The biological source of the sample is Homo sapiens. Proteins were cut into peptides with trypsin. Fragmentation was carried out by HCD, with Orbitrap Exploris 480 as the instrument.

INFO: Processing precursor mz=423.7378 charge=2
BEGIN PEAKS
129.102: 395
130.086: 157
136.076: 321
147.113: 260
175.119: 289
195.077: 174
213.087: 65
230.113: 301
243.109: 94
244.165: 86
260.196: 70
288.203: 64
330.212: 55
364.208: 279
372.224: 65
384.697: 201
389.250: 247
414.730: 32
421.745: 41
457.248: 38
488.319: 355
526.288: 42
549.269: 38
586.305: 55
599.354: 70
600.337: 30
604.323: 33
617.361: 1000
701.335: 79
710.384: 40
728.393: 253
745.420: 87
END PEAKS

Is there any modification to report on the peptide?
No modification to report.

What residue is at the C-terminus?
That is arginine (R).

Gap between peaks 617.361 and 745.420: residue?
With a residue mass of 128.059, glutamine (Q) matches the gap of 128.059.

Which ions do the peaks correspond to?
y1 = 175.119, y2 = 288.203, y3 = 389.250, y4 = 488.319, y5 = 617.361, y6 = 745.420, b2 = 230.113, y3-NH3 = 372.224, y5-H2O = 599.354, y5-NH3 = 600.337, y6-NH3 = 728.393, y6-H2O++ = 364.208, b2-NH3 = 213.087, p-H2O++ = 414.730

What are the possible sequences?
TQEVTLR
ID confidence: 99%
Also possible: -

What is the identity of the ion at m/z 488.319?
m/z 488.319, ion y4, the last 4 residues (VTLR), charge 1+.

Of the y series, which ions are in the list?
y1, y2, y3, y4, y5 and y6.